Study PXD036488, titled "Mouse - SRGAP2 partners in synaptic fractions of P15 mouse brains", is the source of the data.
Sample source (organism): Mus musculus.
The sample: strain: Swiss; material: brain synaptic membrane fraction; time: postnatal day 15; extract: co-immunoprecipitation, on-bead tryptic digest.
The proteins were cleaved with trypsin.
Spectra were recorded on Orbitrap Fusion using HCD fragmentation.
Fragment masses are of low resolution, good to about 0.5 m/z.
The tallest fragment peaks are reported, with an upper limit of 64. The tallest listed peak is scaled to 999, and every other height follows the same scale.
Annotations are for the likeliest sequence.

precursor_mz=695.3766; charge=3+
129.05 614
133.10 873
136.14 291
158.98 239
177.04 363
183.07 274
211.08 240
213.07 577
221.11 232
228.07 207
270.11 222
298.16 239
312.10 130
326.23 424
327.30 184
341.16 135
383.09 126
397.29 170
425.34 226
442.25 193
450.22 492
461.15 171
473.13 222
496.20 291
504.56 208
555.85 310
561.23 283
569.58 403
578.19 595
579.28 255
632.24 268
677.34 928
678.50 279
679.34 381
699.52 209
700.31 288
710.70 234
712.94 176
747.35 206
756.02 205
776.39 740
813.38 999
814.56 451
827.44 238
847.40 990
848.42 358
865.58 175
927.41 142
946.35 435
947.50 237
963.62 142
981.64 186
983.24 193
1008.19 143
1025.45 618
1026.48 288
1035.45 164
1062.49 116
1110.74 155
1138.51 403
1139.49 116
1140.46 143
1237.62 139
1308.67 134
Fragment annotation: 450.22 y4 | 569.58 b10^2 | 578.19 y5 | 579.28 y5 isotope | 677.34 y6 | 678.50 y6 isotope | 700.31 b6 | 776.39 y7 | 813.38 b7 | 814.56 b7 isotope | 847.40 y8 | 848.42 y8 isotope | 946.35 y9 | 947.50 y9 isotope | 983.24 b18^2 | 1025.45 b9 | 1026.48 b9 isotope | 1138.51 b10 | 1139.49 b10 isotope | 1237.62 b11 | 1308.67 b12
Leading candidate: DNRNSLLPDIVAVVQSSRT (secure, 99%)
PTMs: none | Chemical formula: C87H150N28O31 | Precursor error: +2.8 ppm | Cleavages seen: 10 of 18 | Protein's organism: Mus musculus | Precursor neutral mass: 2083.108 Da | Order not fixed by the main ion series: D1-L6, P8-D9, S16-R18